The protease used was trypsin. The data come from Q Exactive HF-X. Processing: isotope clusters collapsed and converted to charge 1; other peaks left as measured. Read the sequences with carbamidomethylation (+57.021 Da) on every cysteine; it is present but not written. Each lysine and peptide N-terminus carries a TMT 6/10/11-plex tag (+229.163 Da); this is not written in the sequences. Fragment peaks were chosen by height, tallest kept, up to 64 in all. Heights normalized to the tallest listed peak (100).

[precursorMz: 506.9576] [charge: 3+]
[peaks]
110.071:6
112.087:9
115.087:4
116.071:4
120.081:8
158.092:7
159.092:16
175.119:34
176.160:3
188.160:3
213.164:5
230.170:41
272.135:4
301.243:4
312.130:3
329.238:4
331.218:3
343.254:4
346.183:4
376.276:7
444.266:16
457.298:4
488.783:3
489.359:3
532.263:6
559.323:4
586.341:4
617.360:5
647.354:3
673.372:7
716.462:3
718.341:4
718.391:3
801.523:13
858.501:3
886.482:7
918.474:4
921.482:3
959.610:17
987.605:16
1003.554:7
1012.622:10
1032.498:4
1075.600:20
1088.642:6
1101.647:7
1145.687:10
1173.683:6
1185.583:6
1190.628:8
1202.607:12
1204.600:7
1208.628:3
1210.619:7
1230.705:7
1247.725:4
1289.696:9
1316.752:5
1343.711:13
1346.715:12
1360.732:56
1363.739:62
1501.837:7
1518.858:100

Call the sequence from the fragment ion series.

The 3+ precursor at m/z 506.9576 corresponds to a neutral mass of 1517.851 Da.

y ions in order from the C-terminus, measured from water plus a proton (19.018):
y1 175.119: +156.101 = R
y3 346.183: +171.064 = tentatively G + N, order unknown
y4 532.263: +186.080 = W
y5 718.341: +186.078 = W
y6 1075.600: +357.259 = K(+229.16)
y7 1190.628: +115.028 = D
From the last y ion up to MH+: 328.23 = V with the terminal +229.16

Series: b; read from: N-terminus; start: a proton (1.007):
b1 329.238: +328.231 = V with the terminal +229.16
b2 444.266: +115.028 = D
b3 801.523: +357.257 = K(+229.16)
b4 987.605: +186.082 = W
b5 1173.683: +186.078 = W
b6 1230.705: +57.022 = G
The whole peptide (MH+ - H2O) lies 270.14 above the last b ion, matching tentatively N + R, order unknown

Joining the ladders at b 1230.705 and y 175.119: 114.04 = N

The match is VDKWWGNR (calculated mass 1517.851 Da).

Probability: 99%
Ion assignments:
Imm-R-NH3: 112.087
y1-NH3: 158.092
Imm-W: 159.092
y1: 175.119
intact tag: 230.170
y2-NH3: 272.135
a1: 301.243
b1: 329.238
y3: 346.183
b2: 444.266
y4: 532.263
y5: 718.341
b3: 801.523
a4: 959.610
b4: 987.605
y6: 1075.600
a5: 1145.687
b5: 1173.683
y7: 1190.628
b6: 1230.705
prec: 1518.858